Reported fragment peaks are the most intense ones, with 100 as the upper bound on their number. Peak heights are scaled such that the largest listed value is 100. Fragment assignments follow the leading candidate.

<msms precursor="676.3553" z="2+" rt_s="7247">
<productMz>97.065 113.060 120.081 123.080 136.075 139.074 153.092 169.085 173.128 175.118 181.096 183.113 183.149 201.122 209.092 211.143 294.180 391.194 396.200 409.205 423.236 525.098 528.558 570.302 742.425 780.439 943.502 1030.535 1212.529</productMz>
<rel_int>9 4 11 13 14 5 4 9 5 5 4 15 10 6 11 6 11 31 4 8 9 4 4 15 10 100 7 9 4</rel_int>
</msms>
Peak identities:
- 175.118: y(1)
- 423.236: y(3)
- 570.302: y(4)
- 780.439: y(6)
- 943.502: y(7)
- 209.092: b(2)
- 409.205: b(4)
- 1030.535: b(9)
- 391.194: b(4)-18
- 181.096: a(2)
- 294.180: a(3)
- 173.128: int(IS-28)
- 183.113: int(IS-18)
- 183.149: int(PI-28)
- 201.122: int(IS)
- 211.143: int(PI)
- 120.081: immonium F
- 136.075: immonium Y
Proposed peptide: (-17.03)-QPISYPIFTFR - very high
Precursor mass error: -0.9 ppm
Explained intensity: 80%
Cleavages seen: 7 of 10
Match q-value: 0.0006

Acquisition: Conditions of this sample: organism: bacterioplankton community (unclassified bacteria); material: seawater, 0.2-3 µm filter fraction (free-living bacteria); setting: coastal North Sea, 1 m depth, spring phytoplankton bloom; time: sampling day 7; time of day: 9 pm (late); fraction: gel slice 20. Enzyme used for proteolysis: trypsin. These are HCD spectra acquired on Q Exactive.